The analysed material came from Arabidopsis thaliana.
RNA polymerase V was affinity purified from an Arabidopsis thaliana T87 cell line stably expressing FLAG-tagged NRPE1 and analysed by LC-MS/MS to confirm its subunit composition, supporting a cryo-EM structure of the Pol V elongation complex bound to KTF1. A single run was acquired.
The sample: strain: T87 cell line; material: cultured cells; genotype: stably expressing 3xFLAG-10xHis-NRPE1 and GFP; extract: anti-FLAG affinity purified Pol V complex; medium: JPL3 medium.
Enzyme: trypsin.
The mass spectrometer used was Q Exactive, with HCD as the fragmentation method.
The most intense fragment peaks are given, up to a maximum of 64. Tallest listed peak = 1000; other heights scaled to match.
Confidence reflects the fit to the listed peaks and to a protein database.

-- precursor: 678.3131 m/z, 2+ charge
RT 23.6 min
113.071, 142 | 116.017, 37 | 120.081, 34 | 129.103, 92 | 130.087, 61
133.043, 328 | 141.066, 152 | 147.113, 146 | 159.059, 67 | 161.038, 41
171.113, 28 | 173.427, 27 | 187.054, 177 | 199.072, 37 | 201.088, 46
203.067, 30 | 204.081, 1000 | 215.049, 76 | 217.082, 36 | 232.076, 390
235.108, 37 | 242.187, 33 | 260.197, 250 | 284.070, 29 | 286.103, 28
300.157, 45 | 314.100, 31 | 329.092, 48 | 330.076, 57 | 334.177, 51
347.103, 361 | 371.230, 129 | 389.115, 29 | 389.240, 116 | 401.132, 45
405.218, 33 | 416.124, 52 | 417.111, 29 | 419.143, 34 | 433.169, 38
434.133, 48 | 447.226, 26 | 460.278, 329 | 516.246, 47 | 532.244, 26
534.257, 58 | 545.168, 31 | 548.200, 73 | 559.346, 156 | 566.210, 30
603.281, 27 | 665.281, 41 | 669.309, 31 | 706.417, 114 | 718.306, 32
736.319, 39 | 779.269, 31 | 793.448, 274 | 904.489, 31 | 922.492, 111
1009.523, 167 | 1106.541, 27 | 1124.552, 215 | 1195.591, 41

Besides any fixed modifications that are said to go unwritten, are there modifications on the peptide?
Yes. To report: carbamidomethylation on C1.

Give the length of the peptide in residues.
12 residues in total.

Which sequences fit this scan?
C[Carbamidomethyl]ADSESFVAELK
Posterior probability: 99%
Lower-ranked matches: none

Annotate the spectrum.
y1 = 147.113, y2 = 260.197, y3 = 389.240, y4 = 460.278, y5 = 559.346, y6 = 706.417, y7 = 793.448, y8 = 922.492, y9 = 1009.523, y10 = 1124.552, y11 = 1195.591, b2 = 232.076, b3 = 347.103, b4 = 434.133, y1-H2O = 129.103, y1-NH3 = 130.087, y2-H2O = 242.187, y3-H2O = 371.230, y10-H2O = 1106.541, b3-H2O = 329.092, b4-H2O = 416.124, b5-H2O = 545.168, b7-H2O = 779.269, a1 = 133.043, a2 = 204.081, precursor-H2O++ = 669.309, int(VA) = 171.113, int(SE-H2O) = 199.072, int(AE) = 201.088, int(DS) = 203.067, int(SE) = 217.082, int(SF) = 235.108, int(VAE) = 300.157, int(SFV) = 334.177, int(DSES) = 419.143, int(FVAE) = 447.226, immonium F = 120.081

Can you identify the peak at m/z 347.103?
At m/z 347.103: b3, corresponding to the first 3 residues (CAD), charge 1+.

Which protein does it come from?
DNA-directed RNA polymerases IV and V subunit 2 (NRPD2, Q9LK40), residues 584 to 595 (not unique: other genes encoding it, 2).